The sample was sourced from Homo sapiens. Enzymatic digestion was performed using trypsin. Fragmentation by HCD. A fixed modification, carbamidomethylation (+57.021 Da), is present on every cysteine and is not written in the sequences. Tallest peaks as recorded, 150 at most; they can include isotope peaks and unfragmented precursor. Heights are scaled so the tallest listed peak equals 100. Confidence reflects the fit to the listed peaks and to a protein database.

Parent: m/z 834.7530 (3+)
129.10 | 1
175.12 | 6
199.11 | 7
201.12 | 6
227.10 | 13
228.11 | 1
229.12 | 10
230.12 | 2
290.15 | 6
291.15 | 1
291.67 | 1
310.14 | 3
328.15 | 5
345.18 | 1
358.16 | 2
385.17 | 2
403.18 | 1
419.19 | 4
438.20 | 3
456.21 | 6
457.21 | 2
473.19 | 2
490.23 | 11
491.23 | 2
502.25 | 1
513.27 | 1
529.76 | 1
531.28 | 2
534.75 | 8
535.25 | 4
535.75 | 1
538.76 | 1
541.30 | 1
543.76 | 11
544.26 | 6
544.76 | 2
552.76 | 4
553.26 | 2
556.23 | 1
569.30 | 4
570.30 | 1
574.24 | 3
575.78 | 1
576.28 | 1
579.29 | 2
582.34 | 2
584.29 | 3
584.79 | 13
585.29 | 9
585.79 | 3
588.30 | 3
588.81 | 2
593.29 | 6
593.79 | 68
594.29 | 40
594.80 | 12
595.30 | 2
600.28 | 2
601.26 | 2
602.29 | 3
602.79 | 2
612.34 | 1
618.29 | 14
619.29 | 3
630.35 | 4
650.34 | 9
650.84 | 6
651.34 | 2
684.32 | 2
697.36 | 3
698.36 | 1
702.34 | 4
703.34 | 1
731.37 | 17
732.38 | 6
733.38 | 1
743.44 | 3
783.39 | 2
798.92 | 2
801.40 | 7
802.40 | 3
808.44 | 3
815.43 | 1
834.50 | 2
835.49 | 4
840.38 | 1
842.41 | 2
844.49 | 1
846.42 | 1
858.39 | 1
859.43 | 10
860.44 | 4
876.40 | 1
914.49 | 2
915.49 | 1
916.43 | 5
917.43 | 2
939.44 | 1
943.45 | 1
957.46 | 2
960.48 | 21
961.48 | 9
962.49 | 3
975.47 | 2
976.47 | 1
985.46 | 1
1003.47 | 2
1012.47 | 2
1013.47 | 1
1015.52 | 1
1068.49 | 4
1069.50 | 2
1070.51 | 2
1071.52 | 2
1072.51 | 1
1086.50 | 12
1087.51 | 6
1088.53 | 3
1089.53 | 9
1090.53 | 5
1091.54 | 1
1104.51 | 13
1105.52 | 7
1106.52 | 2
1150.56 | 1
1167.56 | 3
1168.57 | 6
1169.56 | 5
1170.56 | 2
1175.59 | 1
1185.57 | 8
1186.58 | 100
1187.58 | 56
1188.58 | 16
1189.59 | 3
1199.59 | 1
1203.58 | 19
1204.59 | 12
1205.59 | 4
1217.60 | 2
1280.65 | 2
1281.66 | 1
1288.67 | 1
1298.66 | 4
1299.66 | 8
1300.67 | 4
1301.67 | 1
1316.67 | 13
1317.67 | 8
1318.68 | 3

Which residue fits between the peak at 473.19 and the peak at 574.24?
Between the peaks lies a gap of 101.05, matching threonine (T), for which the residue mass is 101.05.

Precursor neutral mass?
Using (m/z − 1.00728) × 3, the mass is 2501.237 Da.

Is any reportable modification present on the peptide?
Yes, the peptide is modified: deamidation on N8.

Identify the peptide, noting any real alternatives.
VEEDTKVN[Deamidated]STVIPETQLQAEDR (confident)

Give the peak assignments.
175.12: y1, 199.11: int(PE-CO), 201.12: a2, 227.10: int(PE), 228.11: int(PE)+i, 229.12: b2, 230.12: int(TQ), 290.15: y2, 291.15: y2+i, 310.14: int(PET-H2O), 328.15: int(PET), 345.18: int(DTK), 358.16: b3, 403.18: int(VN[Deamidated]ST), 419.19: y3, 456.21: int(PETQ), 457.21: int(PETQ)+i, 473.19: b4, 490.23: y4, 491.23: y4+i, 543.76: b10-H2O²⁺, 544.26: b10-H2O²⁺+i, 544.76: b10-H2O²⁺+2i, 552.76: b10²⁺, 553.26: b10²⁺+i, 556.23: b5-H2O, 569.30: int(PETQL), 570.30: int(PETQL)+i, 574.24: b5, 584.79: y10-H2O²⁺, 585.29: y10-H2O²⁺+i, 585.79: y10-H2O²⁺+2i, 593.29: b11-H2O²⁺, 593.79: y10²⁺, 594.29: y10²⁺+i, 594.80: y10²⁺+2i, 595.30: y10²⁺+3i, 600.28: y5-H2O, 601.26: y5-NH3, 602.29: b11²⁺, 602.79: b11²⁺+i, 618.29: y5, 619.29: y5+i, 650.34: y11²⁺, 650.84: y11²⁺+i, 651.34: y11²⁺+2i, 684.32: b6-H2O, 697.36: int(PETQLQ), 698.36: int(PETQLQ)+i, 702.34: b6, 703.34: b6+i, 731.37: y6, 732.38: y6+i, 733.38: y6+2i, 783.39: b7-H2O, 801.40: b7, 802.40: b7+i, 842.41: y7-NH3, 859.43: y7, 860.44: y7+i, 916.43: b8, 917.43: b8+i, 943.45: y8-NH3, 960.48: y8, 961.48: y8+i, 962.49: y8+2i, 975.47: a9, 985.46: b9-H2O, 1003.47: b9, 1071.52: y9-H2O, 1086.50: b10-H2O, 1087.51: b10-H2O+i, 1089.53: y9, 1090.53: y9+i, 1091.54: y9+2i, 1104.51: b10, 1105.52: b10+i, 1106.52: b10+2i, 1168.57: y10-H2O, 1169.56: y10-H2O+i, 1170.56: y10-H2O+2i, 1175.59: a11, 1185.57: b11-H2O, 1186.58: y10, 1187.58: y10+i, 1188.58: y10+2i, 1189.59: y10+3i, 1203.58: b11, 1204.59: b11+i, 1205.59: b11+2i, 1288.67: a12, 1298.66: b12-H2O, 1299.66: y11, 1300.67: y11+i, 1301.67: y11+2i, 1316.67: b12, 1317.67: b12+i, 1318.68: b12+2i

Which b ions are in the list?
b2, b3, b4, b5, b6, b7, b8, b9, b10, b11 and b12.

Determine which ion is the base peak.
m/z 1186.58 = y10; the last 10 residues (PETQLQAEDR), charge 1+.

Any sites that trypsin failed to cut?
1 skipped, after K6.